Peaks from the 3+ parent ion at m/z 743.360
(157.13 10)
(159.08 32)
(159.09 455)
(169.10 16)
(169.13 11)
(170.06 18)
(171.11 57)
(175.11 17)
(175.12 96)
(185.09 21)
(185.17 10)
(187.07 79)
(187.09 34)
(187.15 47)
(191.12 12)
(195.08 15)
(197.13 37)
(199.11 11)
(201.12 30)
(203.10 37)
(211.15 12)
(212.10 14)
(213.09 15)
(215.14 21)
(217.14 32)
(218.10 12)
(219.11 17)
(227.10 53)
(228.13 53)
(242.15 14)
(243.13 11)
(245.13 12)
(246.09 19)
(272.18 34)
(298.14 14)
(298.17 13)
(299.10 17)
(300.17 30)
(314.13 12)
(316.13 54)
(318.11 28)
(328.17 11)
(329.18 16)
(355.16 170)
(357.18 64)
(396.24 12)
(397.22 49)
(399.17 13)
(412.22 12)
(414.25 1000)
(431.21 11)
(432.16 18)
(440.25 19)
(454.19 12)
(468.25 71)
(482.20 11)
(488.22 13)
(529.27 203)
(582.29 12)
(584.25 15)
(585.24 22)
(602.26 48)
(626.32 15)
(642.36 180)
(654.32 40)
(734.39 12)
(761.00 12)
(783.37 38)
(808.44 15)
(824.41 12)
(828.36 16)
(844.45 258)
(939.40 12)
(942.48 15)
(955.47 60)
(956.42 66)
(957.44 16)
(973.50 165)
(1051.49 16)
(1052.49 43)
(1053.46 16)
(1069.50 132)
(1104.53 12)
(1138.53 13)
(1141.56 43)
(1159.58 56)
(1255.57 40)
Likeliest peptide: GLGEMNPEQLWETTLDPAAR (confident)
Mods: none
Molecular formula: C96H150N26O33S
Explained intensity: 86%
Bonds covered: 14 of 19
Protein: DNA gyrase subunit B (gyrB, A1AZ36)
Protein positions: 749-768
Order taken from the database: G1-L2, P7-E8, P17-A19
Explained peaks: 175.12 [y1], 414.25 [y4], 529.27 [y5], 642.36 [y6], 844.45 [y8], 973.50 [y9], 1159.58 [y10], 171.11 [b2], 228.13 [b3], 357.18 [b4], 488.22 [b5], 602.26 [b6], 828.36 [b8], 956.42 [b9], 1069.50 [b10], 1255.57 [b11], 300.17 [y3-NH3], 396.24 [y4-H2O], 397.22 [y4-NH3], 1141.56 [y10-H2O], 584.25 [b6-H2O], 585.24 [b6-NH3], 1051.49 [b10-H2O], 329.18 [a4], 159.08 [internal GE-CO], 169.10 [internal PA], 175.11 [internal TT-CO], 185.09 [internal DP-CO], 187.07 [internal GE], 187.15 [internal TL-CO], 197.13 [internal TL-H2O], 199.11 [internal PE-CO], 203.10 [internal TT], 212.10 [internal NP], 213.09 [internal DP], 215.14 [internal TL], 218.10 [internal MN-CO], 227.10 [internal PE], 242.15 [internal QL], 246.09 [internal MN], 316.13 [internal WE], 318.11 [internal GEM], 355.16 [internal PEQ], 431.21 [internal TTLD], 432.16 [internal GEMN], 468.25 [internal PEQL], 654.32 [internal PEQLW], 783.37 [internal PEQLWE], 159.09 [immonium W]

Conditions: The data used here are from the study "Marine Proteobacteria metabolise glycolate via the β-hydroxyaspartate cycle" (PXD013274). Species: Paracoccus denitrificans PD1222. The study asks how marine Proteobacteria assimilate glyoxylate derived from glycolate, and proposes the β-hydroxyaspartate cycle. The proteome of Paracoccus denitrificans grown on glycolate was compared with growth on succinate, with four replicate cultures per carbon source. Sample details: strain: PD1222; material: cells; time: mid-exponential phase; extract: SDS lysate, tryptic peptides (SP3). Proteins were cut into peptides with trypsin. The mass spectrometer was Q Exactive.